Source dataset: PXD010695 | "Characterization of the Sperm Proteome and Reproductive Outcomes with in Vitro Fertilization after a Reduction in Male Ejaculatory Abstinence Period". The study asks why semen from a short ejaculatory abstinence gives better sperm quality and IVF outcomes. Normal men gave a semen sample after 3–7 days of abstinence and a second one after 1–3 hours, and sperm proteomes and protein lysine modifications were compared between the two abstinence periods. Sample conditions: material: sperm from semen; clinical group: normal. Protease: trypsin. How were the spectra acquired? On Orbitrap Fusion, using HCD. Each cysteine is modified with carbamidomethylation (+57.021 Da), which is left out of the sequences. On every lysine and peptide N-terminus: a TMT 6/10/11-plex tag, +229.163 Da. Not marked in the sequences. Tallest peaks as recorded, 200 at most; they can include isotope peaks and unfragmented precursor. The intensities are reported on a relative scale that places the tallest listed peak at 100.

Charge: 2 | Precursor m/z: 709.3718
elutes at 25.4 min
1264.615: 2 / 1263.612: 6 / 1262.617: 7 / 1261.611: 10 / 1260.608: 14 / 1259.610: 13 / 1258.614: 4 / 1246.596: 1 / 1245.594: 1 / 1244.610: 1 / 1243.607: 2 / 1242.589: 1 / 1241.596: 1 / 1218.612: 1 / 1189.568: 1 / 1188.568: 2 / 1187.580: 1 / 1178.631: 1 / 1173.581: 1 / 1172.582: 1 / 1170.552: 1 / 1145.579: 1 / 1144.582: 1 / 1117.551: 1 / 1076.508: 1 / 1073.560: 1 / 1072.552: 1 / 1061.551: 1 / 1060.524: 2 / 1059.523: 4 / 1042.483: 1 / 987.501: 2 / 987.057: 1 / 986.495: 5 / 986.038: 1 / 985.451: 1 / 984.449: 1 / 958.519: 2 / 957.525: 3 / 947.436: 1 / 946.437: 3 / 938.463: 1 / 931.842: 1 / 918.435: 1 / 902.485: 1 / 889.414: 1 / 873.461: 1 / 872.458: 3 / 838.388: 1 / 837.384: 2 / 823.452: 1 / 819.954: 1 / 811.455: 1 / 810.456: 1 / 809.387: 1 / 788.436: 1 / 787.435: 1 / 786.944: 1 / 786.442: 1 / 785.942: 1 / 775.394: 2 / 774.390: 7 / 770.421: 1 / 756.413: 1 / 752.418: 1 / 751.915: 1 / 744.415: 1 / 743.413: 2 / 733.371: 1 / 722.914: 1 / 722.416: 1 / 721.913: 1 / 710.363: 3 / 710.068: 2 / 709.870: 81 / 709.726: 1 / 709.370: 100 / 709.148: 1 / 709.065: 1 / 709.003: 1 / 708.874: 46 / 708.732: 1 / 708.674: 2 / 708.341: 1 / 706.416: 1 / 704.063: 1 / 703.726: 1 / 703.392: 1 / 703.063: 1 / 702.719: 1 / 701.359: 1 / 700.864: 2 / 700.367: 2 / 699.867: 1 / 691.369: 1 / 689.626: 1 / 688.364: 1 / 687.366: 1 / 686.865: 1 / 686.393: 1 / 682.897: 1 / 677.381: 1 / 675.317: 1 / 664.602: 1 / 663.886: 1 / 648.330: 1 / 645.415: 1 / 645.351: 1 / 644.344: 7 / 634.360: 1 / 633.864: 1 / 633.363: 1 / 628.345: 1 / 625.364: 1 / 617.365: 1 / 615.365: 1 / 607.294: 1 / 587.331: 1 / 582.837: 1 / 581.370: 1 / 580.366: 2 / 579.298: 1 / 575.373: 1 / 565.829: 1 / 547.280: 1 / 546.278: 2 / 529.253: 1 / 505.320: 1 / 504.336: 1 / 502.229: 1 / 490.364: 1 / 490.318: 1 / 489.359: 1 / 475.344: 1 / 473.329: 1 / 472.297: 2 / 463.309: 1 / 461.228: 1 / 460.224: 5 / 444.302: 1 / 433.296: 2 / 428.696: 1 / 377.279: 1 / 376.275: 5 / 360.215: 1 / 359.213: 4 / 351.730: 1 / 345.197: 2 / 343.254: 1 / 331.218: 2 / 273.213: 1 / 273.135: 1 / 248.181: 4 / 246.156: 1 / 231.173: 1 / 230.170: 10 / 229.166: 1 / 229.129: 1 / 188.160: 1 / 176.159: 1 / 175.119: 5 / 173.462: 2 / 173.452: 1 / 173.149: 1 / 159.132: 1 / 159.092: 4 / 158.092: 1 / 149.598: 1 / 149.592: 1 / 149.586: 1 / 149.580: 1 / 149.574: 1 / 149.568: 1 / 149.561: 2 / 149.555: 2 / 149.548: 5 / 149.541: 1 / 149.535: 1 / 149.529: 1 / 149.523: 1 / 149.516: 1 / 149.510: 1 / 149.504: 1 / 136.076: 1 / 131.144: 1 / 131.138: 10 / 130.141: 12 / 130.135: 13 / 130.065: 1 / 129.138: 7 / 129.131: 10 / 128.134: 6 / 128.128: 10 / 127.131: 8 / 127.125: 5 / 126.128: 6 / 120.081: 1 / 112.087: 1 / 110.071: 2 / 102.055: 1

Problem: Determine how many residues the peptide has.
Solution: It contains 10 residues.

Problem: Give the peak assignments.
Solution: 102.055 (imm. E); 112.087 (imm. R-NH3); 126.128 (reporter ion); 127.125 (reporter ion); 127.131 (reporter ion); 128.128 (reporter ion); 128.134 (reporter ion); 129.131 (reporter ion); 129.138 (reporter ion); 130.135 (reporter ion); 130.141 (reporter ion); 131.138 (reporter ion); 131.144 (reporter ion); 158.092 (y1-NH3); 159.092 (imm. W); 175.119 (y1); 229.129 (y2-NH3); 230.170 (tag ion); 231.173 (tag ion isotope); 246.156 (y2); 331.218 (a1); 359.213 (b1); 360.215 (b1 isotope); 444.302 (a2); 472.297 (b2); 529.253 (y4-NH3); 546.278 (y4); 547.280 (y4 isotope); 644.344 (b4); 645.351 (b4 isotope); 675.317 (y5); 700.367 (prec-H2O^2); 700.864 (prec-H2O^2 isotope); 701.359 (prec-H2O^2 2nd isotope); 709.370 (prec^2); 709.870 (prec^2 isotope); 743.413 (b5); 744.415 (b5 isotope); 774.390 (y6); 775.394 (y6 isotope); 872.458 (b6); 873.461 (b6 isotope); 889.414 (y7); 946.437 (y8); 947.436 (y8 isotope); 986.495 (b7); 987.501 (b7 isotope); 1059.523 (y9); 1060.524 (y9 isotope); 1144.582 (a8); 1145.579 (a8 isotope); 1172.582 (b8); 1173.581 (b8 isotope); 1243.607 (b9); 1244.610 (b9 isotope)

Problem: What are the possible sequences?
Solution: EIGDVENWAR, 90%
Probably co-isolated: DDFTEFGK (2+), giving 376.275 (y1); 433.296 (y2); 460.224 (b2); 580.366 (y3); 607.294 (b3); 708.341 (b4); 810.456 (y5); 837.384 (b5); 957.525 (y6); 984.449 (b6); 1072.552 (y7)